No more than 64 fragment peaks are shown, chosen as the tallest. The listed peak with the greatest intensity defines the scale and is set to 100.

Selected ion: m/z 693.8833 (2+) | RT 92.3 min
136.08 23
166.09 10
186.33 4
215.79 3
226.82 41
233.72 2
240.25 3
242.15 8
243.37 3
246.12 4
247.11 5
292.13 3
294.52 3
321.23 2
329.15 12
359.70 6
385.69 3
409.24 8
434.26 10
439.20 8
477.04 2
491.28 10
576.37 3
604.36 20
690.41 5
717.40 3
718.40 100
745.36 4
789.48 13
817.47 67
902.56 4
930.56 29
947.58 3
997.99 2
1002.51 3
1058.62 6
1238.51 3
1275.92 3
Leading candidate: (tmtpro)-EGLNVLQYF - 99%
Modifications: a TMTpro tag on the N-terminus
Formula: C59[13C]7H100N12[15N]2O18
Calculated mass: 1385.7516 Da
Precursor mass error: +0.4 ppm
Explained intensity: 75%
Observed mass: 1385.752 Da
Peptide ends: one end was not made by the enzyme
Annotated peaks:
mz,ion
166.09,y1
329.15,y2
434.26,b1
491.28,b2
604.36,b3
718.40,b4
817.47,b5
930.56,b6
1058.62,b7
439.20,y3-H2O
576.37,a3
690.41,a4
789.48,a5
902.56,a6
242.15,internal LQ
292.13,internal QY
136.08,Y immonium

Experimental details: The sample was digested using trypsin. The mass spectrometer used for acquisition was Orbitrap Fusion Lumos.